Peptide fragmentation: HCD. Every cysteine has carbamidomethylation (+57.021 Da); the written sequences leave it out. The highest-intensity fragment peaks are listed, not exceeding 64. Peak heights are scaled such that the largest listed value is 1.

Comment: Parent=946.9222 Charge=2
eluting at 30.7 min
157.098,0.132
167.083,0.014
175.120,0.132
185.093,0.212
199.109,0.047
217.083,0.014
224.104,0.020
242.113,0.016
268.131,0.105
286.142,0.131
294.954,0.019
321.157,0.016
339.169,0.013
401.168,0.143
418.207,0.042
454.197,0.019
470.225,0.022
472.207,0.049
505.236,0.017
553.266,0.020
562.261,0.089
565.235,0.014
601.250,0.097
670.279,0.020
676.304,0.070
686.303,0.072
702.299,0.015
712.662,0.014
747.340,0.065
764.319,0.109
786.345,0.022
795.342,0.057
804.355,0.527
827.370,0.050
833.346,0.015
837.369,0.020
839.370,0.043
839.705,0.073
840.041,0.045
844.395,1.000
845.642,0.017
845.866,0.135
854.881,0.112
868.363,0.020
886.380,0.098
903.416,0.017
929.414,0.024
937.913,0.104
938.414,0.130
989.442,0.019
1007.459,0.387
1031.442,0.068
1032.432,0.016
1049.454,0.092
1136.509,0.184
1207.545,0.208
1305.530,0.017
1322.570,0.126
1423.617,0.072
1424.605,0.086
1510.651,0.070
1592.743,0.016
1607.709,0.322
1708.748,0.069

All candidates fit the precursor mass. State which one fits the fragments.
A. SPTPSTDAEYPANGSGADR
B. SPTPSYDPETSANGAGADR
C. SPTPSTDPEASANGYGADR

SPTPSTDAEYPANGSGADR (A).

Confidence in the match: 99%
Fragment annotation:
- 157.098: a2
- 167.083: b2-18
- 175.120: y1
- 185.093: b2
- 199.109: internal PT
- 217.083: internal TD
- 268.131: b3-18
- 286.142: b3
- 401.168: internal PSTD
- 418.207: y4
- 470.225: b5
- 472.207: internal PSTDA
- 505.236: y5
- 553.266: b6-18
- 562.261: y6
- 601.250: internal PSTDAE
- 676.304: y7
- 686.303: b7
- 747.340: y8
- 795.342: y16-18(2+)
- 804.355: y16(2+)
- 827.370: y9-17
- 844.395: y9
- 845.866: y17-18(2+)
- 854.881: y17(2+)
- 886.380: b9
- 937.913: precursor-18(2+)
- 938.414: precursor-17(2+)
- 989.442: y10-18
- 1007.459: y10
- 1031.442: b10-18
- 1049.454: b10
- 1136.509: y11
- 1207.545: y12
- 1322.570: y13
- 1423.617: y14
- 1510.651: y15
- 1607.709: y16
- 1708.748: y17